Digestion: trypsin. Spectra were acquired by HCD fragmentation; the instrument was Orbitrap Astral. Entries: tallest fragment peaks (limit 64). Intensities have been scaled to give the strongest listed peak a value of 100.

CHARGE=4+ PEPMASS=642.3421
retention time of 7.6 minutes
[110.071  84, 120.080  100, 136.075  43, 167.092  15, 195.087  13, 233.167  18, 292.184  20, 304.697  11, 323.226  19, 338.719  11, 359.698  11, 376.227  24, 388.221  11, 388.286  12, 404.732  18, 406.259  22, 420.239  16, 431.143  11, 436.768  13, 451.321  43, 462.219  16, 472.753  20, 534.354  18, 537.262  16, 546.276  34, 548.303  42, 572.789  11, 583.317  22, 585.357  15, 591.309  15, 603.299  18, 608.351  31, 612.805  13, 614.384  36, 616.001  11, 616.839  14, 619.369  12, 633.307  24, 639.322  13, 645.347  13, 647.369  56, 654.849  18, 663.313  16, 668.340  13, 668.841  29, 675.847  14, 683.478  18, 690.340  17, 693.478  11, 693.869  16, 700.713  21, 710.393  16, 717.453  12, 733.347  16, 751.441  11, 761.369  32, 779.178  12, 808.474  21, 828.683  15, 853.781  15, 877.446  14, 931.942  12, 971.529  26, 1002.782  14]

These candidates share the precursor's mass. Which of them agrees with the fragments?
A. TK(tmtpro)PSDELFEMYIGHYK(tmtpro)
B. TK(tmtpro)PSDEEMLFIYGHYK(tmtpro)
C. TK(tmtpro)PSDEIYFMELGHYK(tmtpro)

It is B, TK(tmtpro)PSDEEMLFIYGHYK(tmtpro). Matched b and y ions stand at 7 for A, 10 for B and 8 for C.

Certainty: 99%
Peak identities: [(451.321, "y1+"), (614.384, "y2+"), (751.441, "y3+"), (376.227, "y3++"), (808.474, "y4+"), (404.732, "y4++"), (971.529, "y5+"), (534.354, "b2+"), (546.276, "b7++"), (668.340, "b9++"), (472.753, "b6-H2O++"), (603.299, "b8-NH3++"), (110.071, "Imm-H"), (120.080, "Imm-F"), (136.075, "Imm-Y")]